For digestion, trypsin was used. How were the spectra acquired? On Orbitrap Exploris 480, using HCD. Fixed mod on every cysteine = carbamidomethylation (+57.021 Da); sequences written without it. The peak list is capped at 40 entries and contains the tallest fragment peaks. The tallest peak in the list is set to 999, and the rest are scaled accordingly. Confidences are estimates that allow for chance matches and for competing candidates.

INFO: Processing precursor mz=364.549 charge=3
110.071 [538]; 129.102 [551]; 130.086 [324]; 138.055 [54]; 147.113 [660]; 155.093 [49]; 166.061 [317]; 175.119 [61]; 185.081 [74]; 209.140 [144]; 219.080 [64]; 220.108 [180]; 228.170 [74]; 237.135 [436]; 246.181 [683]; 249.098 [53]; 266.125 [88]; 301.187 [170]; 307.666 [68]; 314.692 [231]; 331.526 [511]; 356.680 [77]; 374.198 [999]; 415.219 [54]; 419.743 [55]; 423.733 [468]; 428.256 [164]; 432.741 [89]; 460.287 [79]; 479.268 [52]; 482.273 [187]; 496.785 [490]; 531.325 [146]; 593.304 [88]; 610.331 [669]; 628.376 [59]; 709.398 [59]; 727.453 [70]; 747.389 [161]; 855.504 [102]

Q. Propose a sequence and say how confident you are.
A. VHQLRPDVK
Match probability: 99%
Competing matches: -

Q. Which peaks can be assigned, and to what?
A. 110.071 is imm. H, 129.102 is y1-H2O, 130.086 is y1-NH3, 147.113 is y1, 209.140 is a2, 228.170 is y2-H2O, 237.135 is b2, 246.181 is y2, 266.125 is int. HQ, 331.526 is y8+++, 415.219 is b7-NH3++, 419.743 is y7-NH3++, 423.733 is b7++, 428.256 is y7++, 482.273 is int. LRPD, 496.785 is y8++, 855.504 is y7